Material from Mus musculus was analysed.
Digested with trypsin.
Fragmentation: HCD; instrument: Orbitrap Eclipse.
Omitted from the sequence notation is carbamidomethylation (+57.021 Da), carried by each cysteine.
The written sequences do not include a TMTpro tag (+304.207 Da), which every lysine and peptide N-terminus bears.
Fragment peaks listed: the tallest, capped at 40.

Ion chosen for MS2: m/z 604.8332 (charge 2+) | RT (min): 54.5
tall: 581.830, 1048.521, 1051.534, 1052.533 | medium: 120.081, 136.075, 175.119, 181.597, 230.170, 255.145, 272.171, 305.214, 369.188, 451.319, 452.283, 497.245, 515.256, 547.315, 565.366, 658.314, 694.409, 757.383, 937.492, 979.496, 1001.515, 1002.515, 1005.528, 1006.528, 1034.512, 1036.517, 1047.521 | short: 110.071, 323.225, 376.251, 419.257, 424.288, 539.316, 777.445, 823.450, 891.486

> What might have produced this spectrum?
FLET(fo)NPR
Conf.: 0.90

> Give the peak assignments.
y1 (175.119); y2 (272.171); y4 (515.256); y6 (757.383); b1 (452.283); b2 (565.366); b3 (694.409); b4 (823.450); b5 (937.492); y2-NH3 (255.145); y3-NH3 (369.188); y4-H2O (497.245); a1 (424.288); immonium F (120.081); whole tag (305.214)

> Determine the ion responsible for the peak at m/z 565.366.
The annotation at m/z 565.366 is b2, which stands for the first 2 residues (FL), charge 1+.

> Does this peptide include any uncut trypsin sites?
No site was missed.